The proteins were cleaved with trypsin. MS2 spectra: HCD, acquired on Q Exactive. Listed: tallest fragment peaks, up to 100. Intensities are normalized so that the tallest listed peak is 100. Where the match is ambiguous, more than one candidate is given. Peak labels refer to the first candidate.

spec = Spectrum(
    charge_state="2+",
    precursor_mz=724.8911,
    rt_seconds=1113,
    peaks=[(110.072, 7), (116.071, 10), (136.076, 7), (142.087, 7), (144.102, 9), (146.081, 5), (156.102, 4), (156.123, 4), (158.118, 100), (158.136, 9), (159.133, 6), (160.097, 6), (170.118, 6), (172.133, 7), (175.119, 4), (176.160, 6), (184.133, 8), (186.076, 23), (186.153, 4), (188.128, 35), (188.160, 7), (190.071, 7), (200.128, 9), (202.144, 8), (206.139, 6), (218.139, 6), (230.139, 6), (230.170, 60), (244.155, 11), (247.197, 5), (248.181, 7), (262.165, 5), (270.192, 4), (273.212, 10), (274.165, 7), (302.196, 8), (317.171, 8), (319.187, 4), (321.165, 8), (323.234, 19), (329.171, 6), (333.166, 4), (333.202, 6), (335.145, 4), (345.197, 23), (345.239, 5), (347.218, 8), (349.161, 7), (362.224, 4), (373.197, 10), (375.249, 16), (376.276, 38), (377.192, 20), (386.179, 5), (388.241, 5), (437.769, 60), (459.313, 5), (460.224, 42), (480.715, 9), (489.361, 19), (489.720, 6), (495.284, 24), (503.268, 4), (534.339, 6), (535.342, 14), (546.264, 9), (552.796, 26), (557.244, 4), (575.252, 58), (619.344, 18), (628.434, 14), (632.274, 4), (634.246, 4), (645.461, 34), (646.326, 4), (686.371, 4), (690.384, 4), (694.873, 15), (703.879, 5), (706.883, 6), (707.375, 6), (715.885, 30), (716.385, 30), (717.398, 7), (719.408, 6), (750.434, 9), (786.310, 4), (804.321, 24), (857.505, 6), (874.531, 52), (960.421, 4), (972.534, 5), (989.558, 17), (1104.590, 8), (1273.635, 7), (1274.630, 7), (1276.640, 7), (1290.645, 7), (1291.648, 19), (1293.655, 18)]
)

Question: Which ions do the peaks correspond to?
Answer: 376.276 y1 | 489.361 y2 | 645.461 y3 | 874.531 y6 | 437.769 y6 2+ | 989.558 y7 | 495.284 y7 2+ | 1104.590 y8 | 552.796 y8 2+ | 345.197 b1 | 460.224 b2 | 575.252 b3 | 632.274 b4 | 804.321 b6 | 960.421 b7 | 480.715 b7 2+ | 628.434 y3-NH3 | 857.505 y6-NH3 | 972.534 y7-NH3 | 557.244 b3-H2O | 786.310 b6-H2O | 715.885 prec-H2O 2+ | 716.385 prec-NH3 2+ | 270.192 int(RI) | 386.179 int(GGDR) | 230.170 intact tag

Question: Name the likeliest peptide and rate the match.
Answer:
1. [TMT6plex]-DDDGGDRIK[TMT6plex] (prob. 0.99)

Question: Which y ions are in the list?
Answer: y1, y2, y3, y6, y7 and y8.

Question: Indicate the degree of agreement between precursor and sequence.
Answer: The m/z should be 724.8909 in theory, so the error is +0.3 ppm.

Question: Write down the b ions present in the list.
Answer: b1, b2, b3, b4, b6 and b7.

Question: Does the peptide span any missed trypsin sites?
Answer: The peptide has 1, after R7.